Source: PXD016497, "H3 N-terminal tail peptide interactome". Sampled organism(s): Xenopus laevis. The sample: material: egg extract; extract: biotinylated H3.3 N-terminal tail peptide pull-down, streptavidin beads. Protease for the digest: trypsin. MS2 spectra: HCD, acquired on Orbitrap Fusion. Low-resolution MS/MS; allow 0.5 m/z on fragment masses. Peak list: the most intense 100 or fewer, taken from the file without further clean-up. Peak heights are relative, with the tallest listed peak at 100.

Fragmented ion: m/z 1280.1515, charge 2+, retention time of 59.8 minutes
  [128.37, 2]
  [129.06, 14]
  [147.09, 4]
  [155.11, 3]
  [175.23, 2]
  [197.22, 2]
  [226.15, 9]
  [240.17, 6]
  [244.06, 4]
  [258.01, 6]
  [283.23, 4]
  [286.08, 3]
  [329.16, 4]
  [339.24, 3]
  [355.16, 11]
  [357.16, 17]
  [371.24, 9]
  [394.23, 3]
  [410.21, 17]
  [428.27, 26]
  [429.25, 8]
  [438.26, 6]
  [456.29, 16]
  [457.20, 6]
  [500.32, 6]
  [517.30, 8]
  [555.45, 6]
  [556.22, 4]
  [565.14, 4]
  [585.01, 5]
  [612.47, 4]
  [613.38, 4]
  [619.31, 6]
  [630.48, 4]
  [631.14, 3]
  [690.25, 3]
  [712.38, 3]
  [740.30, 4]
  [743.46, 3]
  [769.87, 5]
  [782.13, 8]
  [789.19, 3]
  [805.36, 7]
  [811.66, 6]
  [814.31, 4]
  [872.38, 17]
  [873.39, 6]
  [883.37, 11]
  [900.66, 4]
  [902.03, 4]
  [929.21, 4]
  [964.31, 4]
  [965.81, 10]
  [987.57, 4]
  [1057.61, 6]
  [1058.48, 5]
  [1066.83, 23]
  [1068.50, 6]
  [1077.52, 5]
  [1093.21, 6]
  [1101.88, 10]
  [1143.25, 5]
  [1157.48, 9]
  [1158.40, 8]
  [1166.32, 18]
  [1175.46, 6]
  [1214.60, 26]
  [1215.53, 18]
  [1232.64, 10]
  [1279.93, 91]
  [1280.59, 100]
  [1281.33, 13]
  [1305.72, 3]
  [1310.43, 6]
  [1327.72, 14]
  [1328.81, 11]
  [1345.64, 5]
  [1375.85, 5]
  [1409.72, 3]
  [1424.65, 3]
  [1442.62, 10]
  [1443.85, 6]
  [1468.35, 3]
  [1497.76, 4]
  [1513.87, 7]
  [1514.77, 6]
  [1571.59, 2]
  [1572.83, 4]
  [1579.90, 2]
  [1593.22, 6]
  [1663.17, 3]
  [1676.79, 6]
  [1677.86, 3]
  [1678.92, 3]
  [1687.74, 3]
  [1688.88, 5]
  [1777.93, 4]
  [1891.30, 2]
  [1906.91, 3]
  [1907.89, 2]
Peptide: VEKAPQETYADIGGLDNQIQEIK (0.99)
Molecular formula: C111H179N29O40 | Calculated mass: 2558.2864 Da | Share of listed intensity explained: 40% | Observed mass: 2558.288 Da
Identified fragments: 1214.60 y11; 428.27 b4; 1066.83 y19(2+); 1166.32 y21(2+); 872.38 y7; 357.16 b3; 410.21 b4-H2O; 1327.72 y12; 129.06 y1-H2O; 883.37 b8; 1328.81 y12 iso1; 1101.88 y20(2+); 1442.62 y13; 1232.64 b11; 1157.48 y10; 517.30 y4; 429.25 b4 iso1; 782.13 b7; 1513.87 y14; 1514.77 y14 iso1; 500.32 y4-NH3; 873.39 y7 iso1; 1676.79 y15; 1345.64 b12; 740.30 y6-H2O; 1777.93 y16; 630.48 y5; 329.16 a3; 987.57 y8; 147.09 y1; 1572.83 b15; 1687.74 b16; 339.24 b3-H2O; 1677.86 y15 iso1; 1424.65 y13-H2O; 1906.91 y17; 1907.89 y17 iso1